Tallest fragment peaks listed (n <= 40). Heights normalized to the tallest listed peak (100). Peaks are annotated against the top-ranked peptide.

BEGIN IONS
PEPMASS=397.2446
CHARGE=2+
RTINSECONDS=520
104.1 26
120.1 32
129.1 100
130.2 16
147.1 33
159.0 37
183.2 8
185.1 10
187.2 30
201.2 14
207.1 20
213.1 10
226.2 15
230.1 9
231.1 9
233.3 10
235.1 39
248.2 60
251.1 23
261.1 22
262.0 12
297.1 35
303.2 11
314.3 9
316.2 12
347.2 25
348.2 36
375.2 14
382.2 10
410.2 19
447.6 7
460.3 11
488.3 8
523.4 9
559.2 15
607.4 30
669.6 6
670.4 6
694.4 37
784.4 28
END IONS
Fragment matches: y(1) (147.1), y(2) (248.2), y(3) (347.2), y(4) (460.3), y(5) (607.4), y(6) (694.4), y(6)++ (348.2), b(2) (187.2), y(1)-H2O (129.1), b(3)-H2O (316.2), a(2) (159.0), Imm-F (120.1)
Shortlist:
  VSFLVTK: 99%
Chemical formula: C38H64N8O10; Share of listed intensity explained: 51%; Bond coverage: 6 of 6; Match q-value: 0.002; Residues the ladder does not order: none

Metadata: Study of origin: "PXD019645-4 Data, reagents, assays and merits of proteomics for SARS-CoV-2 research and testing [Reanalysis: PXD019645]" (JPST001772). Cell lysates digested, fractionated, analysed by LC-MS/MS on an Orbitrap Fusion Lumos. Proteins were subjected to digestion with trypsin. The spectra were recorded on Orbitrap Fusion Lumos. Fragment tolerance: 0.5 m/z.